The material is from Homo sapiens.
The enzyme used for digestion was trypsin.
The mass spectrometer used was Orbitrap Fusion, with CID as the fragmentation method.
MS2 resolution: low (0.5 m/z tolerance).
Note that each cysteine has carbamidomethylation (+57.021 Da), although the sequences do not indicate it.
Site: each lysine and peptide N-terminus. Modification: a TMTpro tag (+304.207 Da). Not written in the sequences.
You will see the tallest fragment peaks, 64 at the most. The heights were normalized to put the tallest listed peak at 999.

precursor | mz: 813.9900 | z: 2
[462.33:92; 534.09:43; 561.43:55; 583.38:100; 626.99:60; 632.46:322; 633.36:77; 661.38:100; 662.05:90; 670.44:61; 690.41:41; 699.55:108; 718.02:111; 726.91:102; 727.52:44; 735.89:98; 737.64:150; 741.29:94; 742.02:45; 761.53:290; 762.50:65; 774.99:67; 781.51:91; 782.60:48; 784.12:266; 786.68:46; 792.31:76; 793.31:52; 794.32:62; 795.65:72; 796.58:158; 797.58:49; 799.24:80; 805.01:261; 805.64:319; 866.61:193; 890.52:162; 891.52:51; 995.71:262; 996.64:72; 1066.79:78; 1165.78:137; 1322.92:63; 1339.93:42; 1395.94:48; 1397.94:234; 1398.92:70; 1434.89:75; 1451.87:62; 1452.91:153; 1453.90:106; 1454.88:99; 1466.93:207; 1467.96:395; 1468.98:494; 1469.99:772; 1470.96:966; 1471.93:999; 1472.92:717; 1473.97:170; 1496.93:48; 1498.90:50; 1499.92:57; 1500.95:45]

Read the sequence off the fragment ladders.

A neutral mass of 1625.965 Da follows from the precursor at m/z 813.9900 with charge 2+.

y series read C-terminus first; origin at water plus a proton (19.018):
y? 462.33: +443.31 = a stretch of undetermined residues
y? 561.43: +99.10 = V
y? 632.46: +71.03 = A
y? 761.53: +129.07 = E
y? 890.52: +128.99 = E
Difference between MH+ and the last y ion: 736.45 = K(+304.21) with the terminal +304.21

From a start of one proton (1.007), the b ions read from the N-terminal end:
b1 737.64: +736.63 = K(+304.21) with the terminal +304.21
b2 866.61: +128.97 = E
b3 995.71: +129.10 = E
b4 1066.79: +71.08 = A
b5 1165.78: +98.99 = V
b7 1339.93: +174.15 = a gap consistent with S + S
b8 1452.91: +112.98 = L/I
Last b -> MH+ - H2O (whole peptide): 156.05 = R

Result: KEEAV[174.15]LR, incomplete where a mass is shown. Read L as L or I.

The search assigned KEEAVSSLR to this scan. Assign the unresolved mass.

174.15 Da is SS, whose residues add up to 174.064.
Whole peptide: calculated 1625.960 Da, measured 1625.965.

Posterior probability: 0.99
Fragment annotation: 462.33 -> y4, 561.43 -> y5, 632.46 -> y6, 761.53 -> y7, 890.52 -> y8, 737.64 -> b1, 866.61 -> b2, 995.71 -> b3, 1066.79 -> b4, 1165.78 -> b5, 583.38 -> b5²⁺, 626.99 -> b6²⁺, 1339.93 -> b7, 670.44 -> b7²⁺, 1452.91 -> b8, 1322.92 -> b7-NH3, 1434.89 -> b8-H2O, 805.01 -> parent-H2O²⁺, 633.36 -> y6+i, 762.50 -> y7+i, 891.52 -> y8+i, 996.64 -> b3+i, 1453.90 -> b8+i